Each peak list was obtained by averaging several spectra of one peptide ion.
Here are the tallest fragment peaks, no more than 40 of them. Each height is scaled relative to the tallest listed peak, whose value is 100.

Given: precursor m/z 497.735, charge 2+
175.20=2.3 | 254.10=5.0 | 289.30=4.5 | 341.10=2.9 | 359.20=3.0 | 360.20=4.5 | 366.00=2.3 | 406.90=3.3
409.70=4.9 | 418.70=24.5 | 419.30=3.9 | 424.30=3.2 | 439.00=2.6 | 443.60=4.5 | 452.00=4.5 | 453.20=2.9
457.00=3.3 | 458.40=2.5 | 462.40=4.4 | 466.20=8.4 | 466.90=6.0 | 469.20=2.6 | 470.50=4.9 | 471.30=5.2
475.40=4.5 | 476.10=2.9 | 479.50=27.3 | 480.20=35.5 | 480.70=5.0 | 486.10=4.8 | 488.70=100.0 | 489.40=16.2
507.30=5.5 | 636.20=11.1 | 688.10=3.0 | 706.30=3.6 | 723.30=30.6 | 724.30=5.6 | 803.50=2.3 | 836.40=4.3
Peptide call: GTLSEM(ox)ANR (confidence 99%)
Backbone bonds with an ion: 7 of 8 | Protein match: Intermembrane lipid transfer protein vps1302 (vps1302, O42926) | Location: 2667-2675 | Taxon: Schizosaccharomyces pombe | Order not shown by the fragments: G1-T2
Peak identities: p-H2O++ at 488.70, y6 at 723.30, y7++ at 418.70, y5 at 636.20, y6 iso1 at 724.30, y4 at 507.30, y2 at 289.30, y3 at 360.20, y7 at 836.40, b4 at 359.20, b4-H2O at 341.10, y1 at 175.20

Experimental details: Sampled organism(s): Schizosaccharomyces pombe. For these spectra the fragmentation method was CID. Fragment m/z values are accurate only to about 0.5.